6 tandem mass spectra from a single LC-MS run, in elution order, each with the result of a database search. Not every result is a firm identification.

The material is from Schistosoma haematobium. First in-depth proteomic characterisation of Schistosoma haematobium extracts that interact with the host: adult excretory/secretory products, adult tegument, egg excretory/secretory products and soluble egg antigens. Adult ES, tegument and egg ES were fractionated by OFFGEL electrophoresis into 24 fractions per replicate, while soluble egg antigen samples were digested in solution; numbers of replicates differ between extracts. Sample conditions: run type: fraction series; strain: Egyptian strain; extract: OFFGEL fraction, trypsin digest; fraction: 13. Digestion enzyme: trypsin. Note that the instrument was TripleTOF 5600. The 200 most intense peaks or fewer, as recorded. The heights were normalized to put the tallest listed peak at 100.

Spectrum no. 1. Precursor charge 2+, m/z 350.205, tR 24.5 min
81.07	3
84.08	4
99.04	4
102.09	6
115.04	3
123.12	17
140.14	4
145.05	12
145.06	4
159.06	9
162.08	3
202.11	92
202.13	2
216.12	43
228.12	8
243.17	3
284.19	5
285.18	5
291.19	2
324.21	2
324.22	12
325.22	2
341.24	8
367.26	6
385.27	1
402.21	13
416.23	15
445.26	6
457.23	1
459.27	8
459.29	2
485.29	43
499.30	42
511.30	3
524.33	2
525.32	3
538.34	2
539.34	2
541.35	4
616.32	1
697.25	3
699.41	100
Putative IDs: none found

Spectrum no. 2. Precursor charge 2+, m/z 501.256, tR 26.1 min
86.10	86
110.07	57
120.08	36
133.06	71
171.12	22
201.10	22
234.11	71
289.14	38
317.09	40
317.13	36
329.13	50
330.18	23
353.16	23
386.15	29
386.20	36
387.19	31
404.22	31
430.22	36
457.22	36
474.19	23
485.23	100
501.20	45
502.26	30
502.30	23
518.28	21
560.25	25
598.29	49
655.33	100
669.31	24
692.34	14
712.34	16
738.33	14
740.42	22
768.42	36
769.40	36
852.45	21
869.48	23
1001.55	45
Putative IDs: unassigned

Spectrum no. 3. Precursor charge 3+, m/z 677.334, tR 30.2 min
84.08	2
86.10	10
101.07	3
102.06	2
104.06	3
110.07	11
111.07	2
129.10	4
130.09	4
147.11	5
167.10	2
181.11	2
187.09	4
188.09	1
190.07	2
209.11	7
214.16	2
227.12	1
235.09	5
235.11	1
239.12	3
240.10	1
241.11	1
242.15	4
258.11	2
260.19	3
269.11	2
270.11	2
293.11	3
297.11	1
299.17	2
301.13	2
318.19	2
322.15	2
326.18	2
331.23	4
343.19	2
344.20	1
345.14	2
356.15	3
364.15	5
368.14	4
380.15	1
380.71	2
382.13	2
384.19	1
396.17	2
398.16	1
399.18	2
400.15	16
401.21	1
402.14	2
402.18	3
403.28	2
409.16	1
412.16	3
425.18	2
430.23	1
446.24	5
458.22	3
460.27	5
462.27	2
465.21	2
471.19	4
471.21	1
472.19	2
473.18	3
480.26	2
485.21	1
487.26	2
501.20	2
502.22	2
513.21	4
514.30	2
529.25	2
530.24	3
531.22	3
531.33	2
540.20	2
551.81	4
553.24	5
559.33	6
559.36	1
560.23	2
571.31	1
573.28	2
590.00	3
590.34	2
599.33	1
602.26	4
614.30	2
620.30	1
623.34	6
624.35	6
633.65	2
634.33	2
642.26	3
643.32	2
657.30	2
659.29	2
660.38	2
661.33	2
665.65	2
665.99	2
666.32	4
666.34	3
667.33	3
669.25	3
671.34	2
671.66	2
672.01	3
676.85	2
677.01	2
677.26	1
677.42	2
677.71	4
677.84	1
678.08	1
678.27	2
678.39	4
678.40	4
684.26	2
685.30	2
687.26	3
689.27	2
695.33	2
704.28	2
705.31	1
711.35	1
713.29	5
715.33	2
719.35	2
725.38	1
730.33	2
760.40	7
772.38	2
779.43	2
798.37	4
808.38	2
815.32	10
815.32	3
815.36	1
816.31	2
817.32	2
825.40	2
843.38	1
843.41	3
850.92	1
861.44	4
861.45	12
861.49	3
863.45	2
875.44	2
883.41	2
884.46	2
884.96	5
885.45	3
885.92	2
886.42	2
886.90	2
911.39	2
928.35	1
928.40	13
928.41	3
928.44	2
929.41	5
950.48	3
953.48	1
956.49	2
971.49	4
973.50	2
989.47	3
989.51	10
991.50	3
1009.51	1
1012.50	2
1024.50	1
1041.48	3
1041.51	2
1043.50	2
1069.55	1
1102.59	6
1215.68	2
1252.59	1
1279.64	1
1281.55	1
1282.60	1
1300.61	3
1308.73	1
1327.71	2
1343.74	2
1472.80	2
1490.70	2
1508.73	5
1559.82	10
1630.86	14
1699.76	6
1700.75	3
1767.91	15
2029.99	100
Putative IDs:
1) MMHASEQLLQTHYEALK - 99%
Annotation: 147.11 y1+, 260.19 y2+, 331.23 y3+, 460.27 y4+, 623.34 y5+, 760.40 y6+, 380.71 y6++, 861.44 y7+, 989.51 y8+, 1102.59 y9+, 551.81 y9++, 1215.68 y10+, 1343.74 y11+, 1472.80 y12+, 1559.82 y13+, 1630.86 y14+, 1767.91 y15+, 884.46 y15++, 633.65 y16+++, 400.15 b3+, 471.19 b4+, 687.26 b6+, 815.32 b7+, 928.40 b8+, 1041.48 b9+, 1699.76 b14+, 885.92 b15++, 129.10 y1-H2O+, 130.09 y1-NH3+, 843.41 y7-H2O+, 971.49 y8-H2O+, 599.33 y10-H2O++, 875.44 y15-H2O++, 382.13 b3-H2O+, 540.20 b5-H2O+, 669.25 b6-H2O+, 911.39 b8-NH3+, 1252.59 b11-H2O+, 695.33 b12-H2O++, 235.09 a2+, 671.34 p-H2O+++, 671.66 p-NH3+++, 2029.99 p+, 343.19 int LQT, 345.14 int SEQ, 364.15 int YEA, 402.18 int THY, 425.18 int HASE, 458.22 int SEQL, 480.26 int LQTH, 530.24 int QTHY, 531.22 int THYE, 84.08 Imm-K-NH3, 86.10 Imm-L/I, 101.07 Imm-Q, 102.06 Imm-E, 104.06 Imm-M, 110.07 Imm-H, 111.07 Imm-H M+1, 472.19 b4+ M+1, 886.42 b15++ M+1, 929.41 b8+ M+1, 1700.75 b14+ M+1

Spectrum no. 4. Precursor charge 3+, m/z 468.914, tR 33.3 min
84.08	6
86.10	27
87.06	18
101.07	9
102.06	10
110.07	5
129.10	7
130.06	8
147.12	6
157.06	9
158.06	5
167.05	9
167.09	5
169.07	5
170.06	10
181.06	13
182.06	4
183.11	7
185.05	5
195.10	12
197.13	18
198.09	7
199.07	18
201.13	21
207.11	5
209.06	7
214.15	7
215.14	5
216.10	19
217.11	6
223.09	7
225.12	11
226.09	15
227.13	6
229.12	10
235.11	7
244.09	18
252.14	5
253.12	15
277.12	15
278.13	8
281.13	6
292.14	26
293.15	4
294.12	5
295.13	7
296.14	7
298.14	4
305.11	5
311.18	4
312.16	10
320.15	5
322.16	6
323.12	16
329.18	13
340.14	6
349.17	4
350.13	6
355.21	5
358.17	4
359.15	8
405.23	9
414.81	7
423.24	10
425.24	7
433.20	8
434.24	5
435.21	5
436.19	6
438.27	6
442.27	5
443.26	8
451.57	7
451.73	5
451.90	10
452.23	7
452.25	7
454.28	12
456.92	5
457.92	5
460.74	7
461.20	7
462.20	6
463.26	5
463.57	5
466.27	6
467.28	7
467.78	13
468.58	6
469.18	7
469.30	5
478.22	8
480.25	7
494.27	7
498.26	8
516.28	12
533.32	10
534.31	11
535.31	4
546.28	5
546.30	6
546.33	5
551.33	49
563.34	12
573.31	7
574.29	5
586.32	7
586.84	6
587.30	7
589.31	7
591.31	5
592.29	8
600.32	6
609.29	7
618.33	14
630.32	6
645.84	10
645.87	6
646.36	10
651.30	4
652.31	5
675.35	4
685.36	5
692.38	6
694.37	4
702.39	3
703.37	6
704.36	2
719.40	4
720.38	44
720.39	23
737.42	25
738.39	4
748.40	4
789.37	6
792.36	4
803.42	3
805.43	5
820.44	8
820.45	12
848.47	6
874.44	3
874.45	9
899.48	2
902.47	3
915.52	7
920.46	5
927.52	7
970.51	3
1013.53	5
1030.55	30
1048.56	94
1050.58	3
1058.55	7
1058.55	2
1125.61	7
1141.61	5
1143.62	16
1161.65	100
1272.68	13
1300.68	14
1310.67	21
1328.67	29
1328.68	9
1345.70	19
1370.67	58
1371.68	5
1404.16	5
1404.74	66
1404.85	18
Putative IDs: none found

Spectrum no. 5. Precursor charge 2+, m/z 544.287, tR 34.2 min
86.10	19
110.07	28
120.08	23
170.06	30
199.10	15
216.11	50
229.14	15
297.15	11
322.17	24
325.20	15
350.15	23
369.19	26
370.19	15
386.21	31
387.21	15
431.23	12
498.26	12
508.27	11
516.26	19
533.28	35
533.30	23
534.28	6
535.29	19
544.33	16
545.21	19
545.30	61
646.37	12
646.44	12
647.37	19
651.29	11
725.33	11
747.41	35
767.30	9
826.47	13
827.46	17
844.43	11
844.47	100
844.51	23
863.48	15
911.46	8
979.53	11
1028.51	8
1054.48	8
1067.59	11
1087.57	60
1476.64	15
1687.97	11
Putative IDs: no confident match

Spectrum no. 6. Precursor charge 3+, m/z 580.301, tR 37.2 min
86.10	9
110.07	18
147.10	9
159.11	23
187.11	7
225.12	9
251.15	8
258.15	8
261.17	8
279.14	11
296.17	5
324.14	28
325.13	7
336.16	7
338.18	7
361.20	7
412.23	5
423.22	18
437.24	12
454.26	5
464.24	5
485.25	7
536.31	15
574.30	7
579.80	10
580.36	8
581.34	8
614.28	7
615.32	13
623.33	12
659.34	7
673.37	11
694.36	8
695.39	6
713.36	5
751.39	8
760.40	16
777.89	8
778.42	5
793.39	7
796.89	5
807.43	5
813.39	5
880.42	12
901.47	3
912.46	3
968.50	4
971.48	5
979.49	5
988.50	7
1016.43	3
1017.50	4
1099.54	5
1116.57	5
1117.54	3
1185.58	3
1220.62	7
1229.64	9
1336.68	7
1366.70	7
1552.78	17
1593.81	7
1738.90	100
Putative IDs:
1) SVWHLQEVSHLFEK - 99%
Annotation: 423.22 y3+, 536.31 y4+, 673.37 y5+, 760.40 y6+, 988.50 y8+, 1116.57 y9+, 1229.64 y10+, 615.32 y10++, 1366.70 y11+, 1552.78 y12+, 187.11 b2+, 623.33 b5+, 751.39 b6+, 880.42 b7+, 979.49 b8+, 796.89 b13++, 258.15 y2-H2O+, 971.48 y8-NH3+, 1099.54 y9-NH3+, 1185.58 b10-H2O+, 159.11 a2+, 574.30 p-H2O+++, 1738.90 p+, 251.15 int HL, 324.14 int WH, 338.18 int SHL, 437.24 int VSHL, 485.25 int SHLF, 86.10 Imm-L/I, 110.07 Imm-H